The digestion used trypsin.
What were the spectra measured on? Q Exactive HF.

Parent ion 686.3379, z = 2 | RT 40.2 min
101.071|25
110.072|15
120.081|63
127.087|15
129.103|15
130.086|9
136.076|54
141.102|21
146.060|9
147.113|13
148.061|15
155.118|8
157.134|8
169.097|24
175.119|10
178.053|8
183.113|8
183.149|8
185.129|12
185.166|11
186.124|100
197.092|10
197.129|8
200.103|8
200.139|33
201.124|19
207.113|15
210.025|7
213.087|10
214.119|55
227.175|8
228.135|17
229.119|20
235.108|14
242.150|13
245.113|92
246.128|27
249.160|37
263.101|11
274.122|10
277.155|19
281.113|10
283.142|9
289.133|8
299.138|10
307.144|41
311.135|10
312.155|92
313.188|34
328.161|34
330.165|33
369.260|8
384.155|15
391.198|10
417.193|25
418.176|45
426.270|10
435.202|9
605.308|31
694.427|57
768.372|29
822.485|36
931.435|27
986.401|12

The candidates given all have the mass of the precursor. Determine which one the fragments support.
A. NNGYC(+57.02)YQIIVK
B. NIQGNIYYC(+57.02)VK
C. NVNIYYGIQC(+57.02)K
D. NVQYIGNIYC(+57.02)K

Chosen: C (NVNIYYGIQC(+57.02)K).

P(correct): 0.99
Fragment matches: imm. Q = 101.071; y1-H2O = 129.103; y1-NH3 = 130.086; imm. Y = 136.076; y1 = 147.113; a2 = 186.124; b2-NH3 = 197.092; b2 = 214.119; y2-H2O = 289.133; y2 = 307.144; b3-NH3 = 311.135; b3 = 328.161; int(YYG) = 384.155; int(NIY) = 391.198; y3-H2O = 417.193; y3-NH3 = 418.176; y3 = 435.202; y5 = 605.308; y6 = 768.372; y7 = 931.435